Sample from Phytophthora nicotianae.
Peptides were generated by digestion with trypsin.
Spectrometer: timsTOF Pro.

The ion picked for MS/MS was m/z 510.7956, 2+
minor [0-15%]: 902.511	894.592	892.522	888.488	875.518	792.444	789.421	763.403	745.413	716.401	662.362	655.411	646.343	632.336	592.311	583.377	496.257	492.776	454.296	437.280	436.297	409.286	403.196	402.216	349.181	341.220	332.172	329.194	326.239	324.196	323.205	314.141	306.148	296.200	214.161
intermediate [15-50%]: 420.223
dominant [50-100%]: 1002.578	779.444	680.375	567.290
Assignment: QLVLFASSR (confidence 99%)
Elemental formula: C46H77N13O13 | Calculated monoisotopic mass: 1019.5764 Da | Backbone bonds with an ion: 6 of 8 | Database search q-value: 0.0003 | Stretches of unproven order: S7-R9
Peak annotations: 306.148 -> internal FAS, 323.205 -> b3-H2O, 324.196 -> b3-NH3, 332.172 -> y6-NH3++, 341.220 -> b3, 349.181 -> y3, 402.216 -> y4-H2O, 403.196 -> y4-NH3, 420.223 -> y4, 436.297 -> b4-H2O, 437.280 -> b4-NH3, 454.296 -> b4, 567.290 -> y5, 662.362 -> y6-H2O, 680.375 -> y6, 779.444 -> y7, 892.522 -> y8